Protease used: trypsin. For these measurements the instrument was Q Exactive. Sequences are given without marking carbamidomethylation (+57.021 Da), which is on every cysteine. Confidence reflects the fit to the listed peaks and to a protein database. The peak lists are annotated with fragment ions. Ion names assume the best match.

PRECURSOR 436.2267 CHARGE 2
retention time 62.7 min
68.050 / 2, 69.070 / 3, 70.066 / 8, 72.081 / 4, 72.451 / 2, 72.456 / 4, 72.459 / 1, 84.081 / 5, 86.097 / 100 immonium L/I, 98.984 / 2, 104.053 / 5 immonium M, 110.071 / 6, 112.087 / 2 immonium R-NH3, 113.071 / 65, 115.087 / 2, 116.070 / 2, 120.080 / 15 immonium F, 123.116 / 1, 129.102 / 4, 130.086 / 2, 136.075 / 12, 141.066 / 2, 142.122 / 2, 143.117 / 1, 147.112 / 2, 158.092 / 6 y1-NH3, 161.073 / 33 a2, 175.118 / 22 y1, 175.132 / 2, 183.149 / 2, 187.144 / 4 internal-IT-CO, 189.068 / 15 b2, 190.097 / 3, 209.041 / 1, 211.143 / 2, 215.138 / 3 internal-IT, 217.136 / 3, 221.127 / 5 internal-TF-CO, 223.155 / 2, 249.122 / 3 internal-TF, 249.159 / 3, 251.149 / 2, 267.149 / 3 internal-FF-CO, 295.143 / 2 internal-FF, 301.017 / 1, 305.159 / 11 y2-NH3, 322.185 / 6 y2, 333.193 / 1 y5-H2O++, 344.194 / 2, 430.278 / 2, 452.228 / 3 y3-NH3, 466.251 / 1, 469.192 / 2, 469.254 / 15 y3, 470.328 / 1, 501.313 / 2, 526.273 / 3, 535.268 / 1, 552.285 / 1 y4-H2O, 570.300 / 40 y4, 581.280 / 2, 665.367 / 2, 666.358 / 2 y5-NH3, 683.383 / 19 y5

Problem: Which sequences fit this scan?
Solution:
#1 GMITFFR - 99%

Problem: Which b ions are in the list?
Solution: b2.

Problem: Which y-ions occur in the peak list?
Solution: y1, y2, y3, y4 and y5.

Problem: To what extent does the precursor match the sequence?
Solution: A theoretical m/z of 436.2284 puts the error at -3.8 ppm.